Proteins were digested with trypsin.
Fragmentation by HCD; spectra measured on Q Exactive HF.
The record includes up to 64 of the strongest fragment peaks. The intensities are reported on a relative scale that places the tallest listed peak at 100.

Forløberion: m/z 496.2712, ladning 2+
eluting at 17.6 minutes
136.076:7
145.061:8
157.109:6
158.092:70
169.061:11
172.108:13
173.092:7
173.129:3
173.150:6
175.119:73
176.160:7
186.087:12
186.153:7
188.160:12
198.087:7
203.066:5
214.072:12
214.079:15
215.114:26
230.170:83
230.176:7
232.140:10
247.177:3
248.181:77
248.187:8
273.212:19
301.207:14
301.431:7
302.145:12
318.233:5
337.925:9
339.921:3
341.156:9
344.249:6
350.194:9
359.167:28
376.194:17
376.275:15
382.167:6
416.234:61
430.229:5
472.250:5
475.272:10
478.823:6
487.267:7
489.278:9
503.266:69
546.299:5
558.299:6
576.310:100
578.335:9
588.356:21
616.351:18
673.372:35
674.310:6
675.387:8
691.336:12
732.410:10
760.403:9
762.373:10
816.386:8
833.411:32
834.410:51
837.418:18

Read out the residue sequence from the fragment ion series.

The precursor ion (m/z 496.2712, charge 2+) has a neutral mass of 990.528 Da.

Reading from the C-terminal end, the y series starts at water plus a proton (19.018):
y1 175.119: +156.101 = R
y2 232.140: +57.021 = G
y4 376.194: +144.054 = possibly G + S
y5 489.278: +113.084 = L/I
y6 576.310: +87.032 = S
y7 691.336: +115.026 = D
Final y -> MH+: 300.20 = A with the terminal +229.16

For the b series, read from the N-terminus and start from a proton (1.007):
b1 301.207: +300.200 = A with the terminal +229.16
b2 416.234: +115.027 = D
b3 503.266: +87.032 = S
b4 616.351: +113.085 = L/I
b5 673.372: +57.021 = G
b6 760.403: +87.031 = S
What remains between the final b ion and the whole peptide (MH+, less water)? 213.12 = possibly G + R, or N + V

The matched peptide is [TMT6plex]-ADSIGSGR, calculated mass 990.530 Da. The steps do not tell L from I, so the letters chosen there are not shown by the ladders.

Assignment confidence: almost certain, 99%
Interpreted peaks:
- y1, 175.119
- y2, 232.140
- y4, 376.194
- y5, 489.278
- y6, 576.310
- y7, 691.336
- b1, 301.207
- b2, 416.234
- b3, 503.266
- b4, 616.351
- b5, 673.372
- b6, 760.403
- y1-H2O, 157.109
- y1-NH3, 158.092
- y2-NH3, 215.114
- y3-NH3, 302.145
- y4-NH3, 359.167
- y5-NH3, 472.250
- y6-H2O, 558.299
- y7-NH3, 674.310
- a1, 273.212
- a3, 475.272
- a4, 588.356
- a6, 732.410
- p-H2O++, 487.267
- int. GS, 145.061
- int. DS, 203.066
- cleaved tag, 230.170